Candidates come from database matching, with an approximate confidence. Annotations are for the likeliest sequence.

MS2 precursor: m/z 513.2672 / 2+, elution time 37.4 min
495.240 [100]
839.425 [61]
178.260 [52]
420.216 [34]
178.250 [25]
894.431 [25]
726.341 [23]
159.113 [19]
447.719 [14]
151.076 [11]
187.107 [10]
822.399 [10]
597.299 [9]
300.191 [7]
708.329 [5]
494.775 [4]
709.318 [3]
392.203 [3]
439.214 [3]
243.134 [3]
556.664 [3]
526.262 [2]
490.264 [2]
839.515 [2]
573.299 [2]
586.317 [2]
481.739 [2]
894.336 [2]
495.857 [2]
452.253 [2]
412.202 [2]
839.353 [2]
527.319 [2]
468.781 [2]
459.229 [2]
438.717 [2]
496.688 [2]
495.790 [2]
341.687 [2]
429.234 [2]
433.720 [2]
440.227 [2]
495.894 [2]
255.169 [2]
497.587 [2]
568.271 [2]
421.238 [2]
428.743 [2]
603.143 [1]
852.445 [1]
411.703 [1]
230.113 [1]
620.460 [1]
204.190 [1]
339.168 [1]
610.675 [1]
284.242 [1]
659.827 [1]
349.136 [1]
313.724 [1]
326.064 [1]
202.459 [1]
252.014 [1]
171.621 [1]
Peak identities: 526.26 (y4), 597.30 (y5), 726.34 (y6), 839.43 (y7), 420.22 (y7^2), 187.11 (b2), 300.19 (b3), 429.23 (b4), 894.43 (b8), 447.72 (b8^2), 243.13 (y2-NH3), 708.33 (y6-H2O), 709.32 (y6-NH3), 822.40 (y7-NH3), 411.70 (y7-NH3^2), 438.72 (b8-H2O^2), 159.11 (a2)
What it could be:
1. SVIEAHEQL [high]
PTMs: none | Precursor error: +0.9 ppm | Intensity explained: 46% | Bond coverage: 5 of 8 | From protein: Intraflagellar transport protein 52 homolog (IFT52, Q9Y366) | Residues: 305-313 | Organism: Homo sapiens | Measured neutral mass: 1024.520 Da | Order not fixed by the main ion series: S1-V2, H6-Q8

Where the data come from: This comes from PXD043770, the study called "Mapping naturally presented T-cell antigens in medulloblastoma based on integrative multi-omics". organism=Homo sapiens. The sample: material: brain tumor tissue; clinical group: medulloblastoma; extract: HLA class I immunoprecipitation (W6/32). The experiment did not involve protease digestion of the sample. Acquisition: CID on Orbitrap Fusion Lumos.